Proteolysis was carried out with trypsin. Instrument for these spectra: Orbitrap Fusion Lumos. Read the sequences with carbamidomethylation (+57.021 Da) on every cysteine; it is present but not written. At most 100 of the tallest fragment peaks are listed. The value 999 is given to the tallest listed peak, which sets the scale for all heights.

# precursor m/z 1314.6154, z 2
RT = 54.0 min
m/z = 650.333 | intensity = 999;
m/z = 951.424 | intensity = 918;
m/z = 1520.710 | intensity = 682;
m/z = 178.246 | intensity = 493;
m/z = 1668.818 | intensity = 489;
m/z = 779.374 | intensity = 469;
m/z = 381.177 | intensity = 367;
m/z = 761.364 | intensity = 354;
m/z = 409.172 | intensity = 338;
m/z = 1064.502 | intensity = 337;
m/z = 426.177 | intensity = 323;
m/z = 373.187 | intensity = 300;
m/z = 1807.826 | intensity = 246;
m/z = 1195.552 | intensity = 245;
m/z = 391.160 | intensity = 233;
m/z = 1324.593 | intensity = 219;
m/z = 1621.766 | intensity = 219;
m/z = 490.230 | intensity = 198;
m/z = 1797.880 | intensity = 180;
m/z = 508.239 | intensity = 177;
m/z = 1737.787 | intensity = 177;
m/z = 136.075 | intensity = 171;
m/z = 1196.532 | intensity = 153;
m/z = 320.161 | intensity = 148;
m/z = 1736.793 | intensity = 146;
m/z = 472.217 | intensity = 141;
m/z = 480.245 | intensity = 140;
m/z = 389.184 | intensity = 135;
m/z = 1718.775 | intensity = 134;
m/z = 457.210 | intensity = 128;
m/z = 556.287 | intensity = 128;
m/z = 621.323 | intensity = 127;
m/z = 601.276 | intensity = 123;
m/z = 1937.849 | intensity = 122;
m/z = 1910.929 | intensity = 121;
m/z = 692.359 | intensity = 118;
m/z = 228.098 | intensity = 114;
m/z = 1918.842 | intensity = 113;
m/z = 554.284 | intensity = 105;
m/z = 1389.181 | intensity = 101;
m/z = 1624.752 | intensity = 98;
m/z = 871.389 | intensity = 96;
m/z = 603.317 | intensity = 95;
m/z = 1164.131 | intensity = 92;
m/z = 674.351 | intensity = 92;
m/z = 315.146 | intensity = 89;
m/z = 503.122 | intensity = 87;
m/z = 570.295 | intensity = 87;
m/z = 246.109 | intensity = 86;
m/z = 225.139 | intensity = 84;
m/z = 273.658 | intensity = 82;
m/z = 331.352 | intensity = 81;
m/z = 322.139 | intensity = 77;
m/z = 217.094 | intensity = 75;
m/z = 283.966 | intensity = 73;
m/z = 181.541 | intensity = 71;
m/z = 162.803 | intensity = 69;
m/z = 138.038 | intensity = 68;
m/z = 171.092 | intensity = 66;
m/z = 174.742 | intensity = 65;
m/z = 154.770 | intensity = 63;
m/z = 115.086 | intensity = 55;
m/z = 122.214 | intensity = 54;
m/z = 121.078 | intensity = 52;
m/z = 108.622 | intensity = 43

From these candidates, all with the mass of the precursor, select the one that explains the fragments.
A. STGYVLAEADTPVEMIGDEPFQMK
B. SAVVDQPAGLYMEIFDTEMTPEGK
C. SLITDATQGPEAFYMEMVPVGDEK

Final answer: A, STGYVLAEADTPVEMIGDEPFQMK.

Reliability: very strong, 99%
Labelled peaks:
* 136.075 = immonium Y
* 228.098 = b(3)-H2O
* 246.109 = b(3)
* 320.161 = internal GYV
* 322.139 = internal TGY
* 373.187 = internal PFQ
* 381.177 = a(4)
* 389.184 = y(3)-NH3
* 391.160 = b(4)-H2O
* 409.172 = b(4)
* 457.210 = internal PVEM
* 480.245 = a(5)
* 490.230 = b(5)-H2O
* 508.239 = b(5)
* 570.295 = internal PVEMI
* 603.317 = b(6)-H2O
* 621.323 = b(6)
* 650.333 = y(5)
* 674.351 = b(7)-H2O
* 692.359 = b(7)
* 761.364 = y(6)-H2O
* 779.374 = y(6)
* 951.424 = y(8)
* 1064.502 = y(9)
* 1195.552 = y(10)
* 1324.593 = y(11)
* 1520.710 = y(13)
* 1621.766 = y(14)
* 1718.775 = y(15)-H2O
* 1736.793 = y(15)
* 1737.787 = y(15) iso1
* 1807.826 = y(16)
* 1918.842 = y(17)-H2O